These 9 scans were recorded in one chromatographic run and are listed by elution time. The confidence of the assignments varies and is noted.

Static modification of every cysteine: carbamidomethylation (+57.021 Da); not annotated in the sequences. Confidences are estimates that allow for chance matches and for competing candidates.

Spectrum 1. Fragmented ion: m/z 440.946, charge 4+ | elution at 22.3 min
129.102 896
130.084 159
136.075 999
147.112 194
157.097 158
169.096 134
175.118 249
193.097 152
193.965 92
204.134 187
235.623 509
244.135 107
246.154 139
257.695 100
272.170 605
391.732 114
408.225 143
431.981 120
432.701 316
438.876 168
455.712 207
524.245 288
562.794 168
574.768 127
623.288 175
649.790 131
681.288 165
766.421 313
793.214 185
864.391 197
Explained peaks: 136.075: Y immonium, 129.102: y1-H2O, 524.245: y8^2+, 455.712: y7^2+, 147.112: y1, 204.134: y2, 623.288: y10^2+, 169.096: b2-NH3, 574.768: y9^2+
Rank 1: KGYS[Phospho]PTHREEEYGK
Probability: 65%
Also possible: KGY[Phospho]SPTHREEEYGK (25%)
From protein: Filaggrin (FLG, P20930)
Taxon: Homo sapiens

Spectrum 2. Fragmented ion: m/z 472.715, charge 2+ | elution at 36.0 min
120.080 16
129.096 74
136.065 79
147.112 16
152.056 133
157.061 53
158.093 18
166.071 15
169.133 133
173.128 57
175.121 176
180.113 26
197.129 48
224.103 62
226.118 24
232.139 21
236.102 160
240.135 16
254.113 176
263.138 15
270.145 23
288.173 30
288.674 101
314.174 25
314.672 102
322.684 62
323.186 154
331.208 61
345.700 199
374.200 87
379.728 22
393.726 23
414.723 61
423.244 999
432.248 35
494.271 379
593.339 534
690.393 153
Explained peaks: 593.339: y5, 494.271: y4, 345.700: y6^2+, 175.121: y1, 254.113: b3-H3PO4, 690.393: y6, 169.133: int(PV-CO), 331.208: y3, 157.061: b2-H3PO4, 197.129: int(PV), 232.139: y2, 158.093: y1-NH3, 263.138: int(VY)
Rank 1: SS[Phospho]PVYVGR
Probability: 75%
Also possible: S[Phospho]SPVYVGR (20%)
From protein: Protein-glutamine gamma-glutamyltransferase 2 (TGM2, P21980)
Taxon: Homo sapiens

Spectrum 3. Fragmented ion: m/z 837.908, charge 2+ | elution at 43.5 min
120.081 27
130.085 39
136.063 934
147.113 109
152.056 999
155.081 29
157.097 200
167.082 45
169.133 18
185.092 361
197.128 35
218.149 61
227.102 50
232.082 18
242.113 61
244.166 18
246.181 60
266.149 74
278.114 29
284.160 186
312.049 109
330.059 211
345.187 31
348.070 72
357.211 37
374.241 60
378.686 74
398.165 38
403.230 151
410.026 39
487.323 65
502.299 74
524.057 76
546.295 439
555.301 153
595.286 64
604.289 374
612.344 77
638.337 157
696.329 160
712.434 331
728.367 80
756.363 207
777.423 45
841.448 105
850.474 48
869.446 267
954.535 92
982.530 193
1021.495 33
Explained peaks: 604.289: y11^2+, 185.092: b2, 712.434: y6, 157.097: a2, 284.160: b3, 696.329: y13^2+, 555.301: y11-H3PO4^2+, 147.113: y1, 266.149: b3-H2O, 487.323: y4, 595.286: y11-H2O^2+, 242.113: int(SPG), 374.241: y3, 246.181: y2, 167.082: b2-H2O, 130.085: y1-NH3, 357.211: y3-NH3
Rank 1: SPVPSPGSSS[Phospho]PQLQVK
Probability: 65%
Also possible: SPVPSPGSS[Phospho]SPQLQVK (20%); SPVPSPGS[Phospho]SSPQLQVK (15%)
From protein: MICAL-like protein 1 (MICALL1, Q8N3F8)
Taxon: Homo sapiens
Further peaks fit a co-eluting peptide: TSRPENAIIYNNNEDFQVGQAK (3+), giving 218.149: y2, 345.187: b3, 403.230: y4, 502.299: y5, 756.363: b7, 777.423: y7, 869.446: b8, 982.530: b9, 1021.495: y9

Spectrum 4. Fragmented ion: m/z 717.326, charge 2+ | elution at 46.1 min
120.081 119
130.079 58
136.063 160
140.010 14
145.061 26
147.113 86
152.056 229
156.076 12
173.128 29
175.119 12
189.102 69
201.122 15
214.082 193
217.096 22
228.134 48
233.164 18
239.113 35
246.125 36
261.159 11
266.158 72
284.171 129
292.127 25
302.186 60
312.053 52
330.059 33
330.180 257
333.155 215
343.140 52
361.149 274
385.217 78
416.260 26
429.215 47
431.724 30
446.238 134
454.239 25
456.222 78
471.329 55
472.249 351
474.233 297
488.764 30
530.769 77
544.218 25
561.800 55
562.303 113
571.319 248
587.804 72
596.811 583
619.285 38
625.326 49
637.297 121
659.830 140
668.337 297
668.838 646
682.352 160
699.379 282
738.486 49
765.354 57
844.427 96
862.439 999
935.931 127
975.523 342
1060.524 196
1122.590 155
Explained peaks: 862.439: y7, 472.249: y4, 975.523: y8, 474.233: b5-H3PO4, 668.337: parent-H3PO4^2+, 699.379: y6, 361.149: b4-H3PO4, 571.319: y5, 214.082: b3-H3PO4, 682.352: y6-NH3, 1122.590: y9, 284.171: y2, 637.297: b6-H3PO4, 120.081: F immonium, 844.427: y7-H2O, 147.113: y1, 385.217: y3, 765.354: b7-H3PO4, 561.800: y9^2+, 228.134: int(QV), 239.113: int(TH), 431.724: y7^2+, 145.061: b2, 292.127: int(YQ), 454.239: y4-H2O, 233.164: int(FL-CO), 261.159: int(FL)
Rank 1: SGS[Phospho]FLYQVSTHK
Probability: 95%
Also possible: n/a
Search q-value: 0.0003
From protein: Filaggrin (FLG, P20930)
Taxon: Homo sapiens
Order not fixed by the main ion series: S1-G2

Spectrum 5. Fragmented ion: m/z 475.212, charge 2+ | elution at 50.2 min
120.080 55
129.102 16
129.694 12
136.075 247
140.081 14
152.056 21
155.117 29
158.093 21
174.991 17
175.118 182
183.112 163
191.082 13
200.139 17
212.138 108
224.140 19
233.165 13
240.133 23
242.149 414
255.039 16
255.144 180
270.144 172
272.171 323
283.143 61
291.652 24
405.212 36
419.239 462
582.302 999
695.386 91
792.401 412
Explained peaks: 582.302: y4, 419.239: y3, 272.171: y2, 136.075: Y immonium, 175.118: y1, 255.144: y2-NH3, 270.144: b3-H3PO4, 695.386: y5, 283.143: y4-NH3^2+, 120.080: F immonium, 291.652: y4^2+, 158.093: y1-NH3, 255.039: b2
Rank 1: SS[Phospho]LYFPR
Probability: 65%
Also possible: S[Phospho]SLYFPR (35%)
From protein: F-BAR and double SH3 domains protein 2 (FCHSD2, O94868)
Taxon: Homo sapiens

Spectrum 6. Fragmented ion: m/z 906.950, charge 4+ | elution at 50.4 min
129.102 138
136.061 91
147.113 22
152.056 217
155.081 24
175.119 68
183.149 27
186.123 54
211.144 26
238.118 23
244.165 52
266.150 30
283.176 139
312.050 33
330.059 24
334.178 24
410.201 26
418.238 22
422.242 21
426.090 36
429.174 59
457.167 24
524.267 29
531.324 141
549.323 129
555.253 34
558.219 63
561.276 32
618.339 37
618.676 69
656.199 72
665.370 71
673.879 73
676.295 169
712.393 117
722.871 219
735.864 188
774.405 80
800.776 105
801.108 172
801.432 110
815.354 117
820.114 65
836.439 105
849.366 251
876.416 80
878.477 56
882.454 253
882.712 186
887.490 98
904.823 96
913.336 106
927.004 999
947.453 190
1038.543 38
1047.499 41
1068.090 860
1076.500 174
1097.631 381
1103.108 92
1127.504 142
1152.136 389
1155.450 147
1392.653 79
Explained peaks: 927.004: y17^2+, 1068.090: y20^2+, 1152.136: y22^2+, 1097.631: y10, 882.454: parent-H3PO4^4+, 882.712: parent-H3PO4^4+ 13C, 801.108: y23^3+ 13C, 1127.504: b11-H3PO4, 531.324: y5, 283.176: int(PGK), 549.323: y10^2+, 815.354: b7-H3PO4, 712.393: y20^3+, 913.336: b7, 800.776: y23^3+, 887.490: y8, 904.823: y27^3+, 774.405: y7, 1392.653: b14-H3PO4, 656.199: b5, 618.676: y17^3+ 13C, 175.119: y1, 558.219: b5-H3PO4, 878.477: y16^2+, 186.123: int(GK), 618.339: y17^3+, 266.150: int(PPA), 183.149: int(PL-CO), 211.144: int(PL), 410.201: int(PASGP), 457.167: b7^2+, 155.081: int(GP), 418.238: y4
Rank 1: [Gln->pyro-Glu]-QES[Phospho]FTKEPASGPPAPGKPPHISSHPLLQDLAATR
Probability: 55%
Also possible: [Gln->pyro-Glu]-QESFT[Phospho]KEPASGPPAPGKPPHISSHPLLQDLAATR (35%)
From protein: Centrosomal protein of 170 kDa protein B (CEP170B, Q9Y4F5)
Taxon: Homo sapiens

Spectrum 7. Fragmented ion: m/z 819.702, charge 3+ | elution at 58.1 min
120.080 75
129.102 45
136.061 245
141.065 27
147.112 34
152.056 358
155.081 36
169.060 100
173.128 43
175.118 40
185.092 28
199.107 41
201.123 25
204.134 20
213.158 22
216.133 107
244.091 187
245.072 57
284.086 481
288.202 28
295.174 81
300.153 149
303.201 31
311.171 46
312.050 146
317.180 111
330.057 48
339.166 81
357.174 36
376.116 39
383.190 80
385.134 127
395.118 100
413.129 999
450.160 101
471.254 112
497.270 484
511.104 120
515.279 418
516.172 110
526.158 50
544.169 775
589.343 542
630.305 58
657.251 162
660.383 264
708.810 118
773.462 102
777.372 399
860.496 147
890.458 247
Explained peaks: 589.343: y5, 660.383: y6, 244.091: b2, 860.496: y8, 773.462: y7, 295.174: y5^2+, 339.166: b3-H2O, 120.080: F immonium, 175.118: y1, 357.174: b3, 288.202: y2
Rank 1: ENIEGAQDATENSAS[Phospho]SLAPGFIR
Probability: 65%
Also possible: ENIEGAQDATENS[Phospho]ASSLAPGFIR (20%); other (15%)
From protein: Tyrosine-protein kinase ABL2 (ABL2, P42684)
Taxon: Homo sapiens

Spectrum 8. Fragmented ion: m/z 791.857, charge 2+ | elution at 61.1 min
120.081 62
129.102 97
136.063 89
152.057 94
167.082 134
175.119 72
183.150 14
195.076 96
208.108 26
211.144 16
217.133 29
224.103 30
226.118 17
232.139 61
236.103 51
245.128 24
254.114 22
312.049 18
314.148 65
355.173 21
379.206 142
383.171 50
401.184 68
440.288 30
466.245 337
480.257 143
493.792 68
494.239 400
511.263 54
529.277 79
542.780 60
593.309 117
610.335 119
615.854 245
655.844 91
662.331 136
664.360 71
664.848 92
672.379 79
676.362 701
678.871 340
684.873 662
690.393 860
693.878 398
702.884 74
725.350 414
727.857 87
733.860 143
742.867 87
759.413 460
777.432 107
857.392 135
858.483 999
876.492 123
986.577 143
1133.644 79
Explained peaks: 858.483: y8-H3PO4, 690.393: y6, 759.413: y7-H3PO4, 615.854: y11-H3PO4^2+, 480.257: y4, 986.577: y9-H3PO4, 379.206: y3, 857.392: y7, 664.848: y11^2+, 655.844: y11-H2O^2+, 742.867: parent-H3PO4^2+, 529.277: b5-H3PO4, 672.379: y6-H2O, 1133.644: y10-H3PO4, 175.119: y1, 401.184: b4-H3PO4, 493.792: y9-H3PO4^2+, 120.081: F immonium, 232.139: y2, 542.780: y9^2+, 217.133: int(PF-CO), 245.128: int(PF), 254.114: b3-H3PO4, 211.144: int(PL), 183.150: int(PL-CO)
Rank 1: SS[Phospho]PFKVS[Phospho]PLTFGR
Probability: 75%
Also possible: S[Phospho]SPFKVS[Phospho]PLTFGR (25%)
From protein: Caveolae-associated protein 2 (CAVIN2, O95810)
Taxon: Homo sapiens

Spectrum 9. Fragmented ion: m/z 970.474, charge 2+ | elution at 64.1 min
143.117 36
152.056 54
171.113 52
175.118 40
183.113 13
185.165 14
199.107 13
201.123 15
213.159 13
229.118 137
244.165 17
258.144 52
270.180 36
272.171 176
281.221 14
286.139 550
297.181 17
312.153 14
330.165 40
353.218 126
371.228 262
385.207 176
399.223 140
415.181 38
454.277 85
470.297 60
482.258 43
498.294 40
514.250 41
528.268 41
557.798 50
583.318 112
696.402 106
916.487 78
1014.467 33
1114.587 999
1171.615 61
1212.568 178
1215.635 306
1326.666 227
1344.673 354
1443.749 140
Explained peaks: 1114.587: y10-H3PO4, 286.139: b3, 1344.673: y12-H3PO4, 1215.635: y11-H3PO4, 371.228: a4, 1212.568: y10, 385.207: int(DGLV), 272.171: y2, 1443.749: y13-H3PO4, 399.223: b4, 229.118: b2, 583.318: y5-H3PO4, 696.402: y6-H3PO4, 454.277: y4-H3PO4, 916.487: y8-H3PO4, 470.297: a5, 258.144: a3, 171.113: int(GL), 557.798: y10-H3PO4^2+, 498.294: b5, 175.118: y1, 330.165: int(VET), 270.180: int(GLV), 143.117: int(GL-CO), 1014.467: y8, 201.123: a2, 185.165: int(LV-CO), 312.153: int(VET-H2O), 213.159: int(LV), 199.107: int(TP)
Rank 1: LDGLVETPTGYIES[Phospho]LPR
Probability: 99%
Also possible: n/a
From protein: Nucleosome assembly protein 1-like 1 (NAP1L1, P55209)
Taxon: Homo sapiens
Order not fixed by the main ion series: L1-D2, E6-T7, P8-T9, G10-L15

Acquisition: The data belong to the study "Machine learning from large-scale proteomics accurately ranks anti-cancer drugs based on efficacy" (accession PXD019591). The sample was prepared from Homo sapiens. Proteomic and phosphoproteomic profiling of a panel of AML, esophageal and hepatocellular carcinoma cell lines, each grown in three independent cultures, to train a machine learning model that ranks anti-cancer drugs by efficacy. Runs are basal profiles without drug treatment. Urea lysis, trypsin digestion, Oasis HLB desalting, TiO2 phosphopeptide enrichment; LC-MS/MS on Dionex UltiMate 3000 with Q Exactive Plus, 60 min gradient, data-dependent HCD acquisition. Sample details: material: cancer cell line. Cleaved with trypsin. The peptides were measured on Q Exactive Plus.